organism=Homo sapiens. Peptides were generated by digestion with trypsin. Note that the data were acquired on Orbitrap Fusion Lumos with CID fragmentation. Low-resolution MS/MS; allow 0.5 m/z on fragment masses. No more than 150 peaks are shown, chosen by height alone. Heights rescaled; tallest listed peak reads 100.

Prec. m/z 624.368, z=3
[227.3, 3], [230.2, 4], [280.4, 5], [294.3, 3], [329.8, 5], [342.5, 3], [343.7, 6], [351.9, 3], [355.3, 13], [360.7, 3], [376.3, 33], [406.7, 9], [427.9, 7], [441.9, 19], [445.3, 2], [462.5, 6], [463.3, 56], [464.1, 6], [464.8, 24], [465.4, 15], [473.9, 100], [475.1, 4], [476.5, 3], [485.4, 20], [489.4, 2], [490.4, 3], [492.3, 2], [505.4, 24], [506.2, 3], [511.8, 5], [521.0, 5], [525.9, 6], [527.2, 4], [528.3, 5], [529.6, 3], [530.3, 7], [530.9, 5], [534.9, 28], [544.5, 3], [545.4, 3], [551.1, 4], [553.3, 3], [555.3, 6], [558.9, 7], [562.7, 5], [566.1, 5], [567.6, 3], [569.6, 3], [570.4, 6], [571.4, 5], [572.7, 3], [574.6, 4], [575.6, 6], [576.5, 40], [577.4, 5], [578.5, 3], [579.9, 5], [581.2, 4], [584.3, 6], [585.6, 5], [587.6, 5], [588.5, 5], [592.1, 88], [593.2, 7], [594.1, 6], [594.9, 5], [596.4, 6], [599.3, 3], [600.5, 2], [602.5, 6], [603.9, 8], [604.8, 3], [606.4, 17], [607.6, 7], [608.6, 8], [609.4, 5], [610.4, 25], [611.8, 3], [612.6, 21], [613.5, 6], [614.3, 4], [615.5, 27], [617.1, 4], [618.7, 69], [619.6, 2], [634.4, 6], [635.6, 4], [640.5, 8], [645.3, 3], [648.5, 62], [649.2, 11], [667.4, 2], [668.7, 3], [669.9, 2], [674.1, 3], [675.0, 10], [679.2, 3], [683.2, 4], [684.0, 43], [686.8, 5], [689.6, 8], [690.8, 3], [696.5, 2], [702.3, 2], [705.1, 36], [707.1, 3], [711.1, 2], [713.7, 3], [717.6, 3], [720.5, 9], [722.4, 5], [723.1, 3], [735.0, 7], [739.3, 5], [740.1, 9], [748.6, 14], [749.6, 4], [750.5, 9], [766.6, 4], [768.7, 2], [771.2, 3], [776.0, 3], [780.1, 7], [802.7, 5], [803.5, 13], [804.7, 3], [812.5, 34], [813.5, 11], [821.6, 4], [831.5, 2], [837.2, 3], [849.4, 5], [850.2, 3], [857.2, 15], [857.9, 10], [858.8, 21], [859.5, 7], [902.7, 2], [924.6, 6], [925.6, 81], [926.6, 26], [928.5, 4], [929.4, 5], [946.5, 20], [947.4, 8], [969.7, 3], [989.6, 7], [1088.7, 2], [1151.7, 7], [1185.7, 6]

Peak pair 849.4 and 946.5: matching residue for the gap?
The match is proline (P): gap 97.1, residue mass 97.1.

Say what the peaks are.
376.3: y1, 505.4: y2, 720.5: y4, 849.4: y5, 946.5: y6, 473.9: y6(2+), 570.4: b3, 812.5: b5, 406.7: b5(2+), 925.6: b6, 463.3: b6(2+), 1151.7: b8, 576.5: b8(2+), 684.0: b10(2+), 464.8: y6-18(2+), 675.0: b10-18(2+), 748.6: b11(2+) or y11-18(2+), 618.7: precursor-18(3+), 506.2: y2 iso1, 813.5: b5 iso1, 850.2: y5 iso1, 926.6: b6 iso1, 947.4: y6 iso1

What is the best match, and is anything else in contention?
[TMT6plex]-QVILELPEQSEK[TMT6plex], confident, 99%

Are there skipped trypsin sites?
None.

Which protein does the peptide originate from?
Differentially expressed in FDCP 8 homolog (DEF8, Q6ZN54), residues 155 to 166.

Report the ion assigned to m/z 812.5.
For m/z 812.5, the assignment is b5: the first 5 residues (QVILE), charge 1+.